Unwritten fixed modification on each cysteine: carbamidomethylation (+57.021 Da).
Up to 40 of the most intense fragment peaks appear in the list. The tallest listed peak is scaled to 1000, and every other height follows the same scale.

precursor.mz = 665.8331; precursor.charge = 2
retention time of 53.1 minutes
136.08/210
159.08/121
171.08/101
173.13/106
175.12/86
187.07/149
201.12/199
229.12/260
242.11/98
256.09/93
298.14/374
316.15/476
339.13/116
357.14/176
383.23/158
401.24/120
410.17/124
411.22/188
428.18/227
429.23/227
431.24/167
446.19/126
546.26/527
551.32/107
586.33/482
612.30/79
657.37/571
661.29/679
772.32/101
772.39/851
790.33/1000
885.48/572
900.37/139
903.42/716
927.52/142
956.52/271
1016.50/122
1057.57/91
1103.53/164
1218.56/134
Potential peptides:
- DASTAIDAPSNLR, 0.99
Calculated monoisotopic mass: 1329.6525 Da
Species: Homo sapiens
Precursor neutral mass: 1329.652 Da
Peak identities:
136.08/210 [unassigned]
159.08/121 [a2]
171.08/101 [unassigned]
173.13/106 [unassigned]
175.12/86 [y1]
187.07/149 [b2]
201.12/199 [unassigned]
229.12/260 [unassigned]
242.11/98 [unassigned]
256.09/93 [b3-H2O]
298.14/374 [unassigned]
316.15/476 [unassigned]
339.13/116 [unassigned]
357.14/176 [b4-H2O]
383.23/158 [unassigned]
401.24/120 [unassigned]
410.17/124 [unassigned]
411.22/188 [unassigned]
428.18/227 [b5-H2O]
429.23/227 [unassigned]
431.24/167 [unassigned]
446.19/126 [b5]
546.26/527 [unassigned]
551.32/107 [unassigned]
586.33/482 [y5]
612.30/79 [unassigned]
657.37/571 [y6]
661.29/679 [unassigned]
772.32/101 [unassigned]
772.39/851 [y7]
790.33/1000 [unassigned]
885.48/572 [y8]
900.37/139 [unassigned]
903.42/716 [unassigned]
927.52/142 [unassigned]
956.52/271 [y9]
1016.50/122 [unassigned]
1057.57/91 [y10]
1103.53/164 [unassigned]
1218.56/134 [unassigned]

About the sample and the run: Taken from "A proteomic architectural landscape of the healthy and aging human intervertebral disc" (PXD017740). The sample was obtained from Homo sapiens. Experimental condition: material: intervertebral disc; extract: 4M guanidine hydrochloride extract, tryptic peptides; fraction: high pH reversed-phase fraction 2. Proteolytic enzyme: trypsin. Peptides were fragmented with HCD and the spectra were recorded on Orbitrap Fusion Lumos.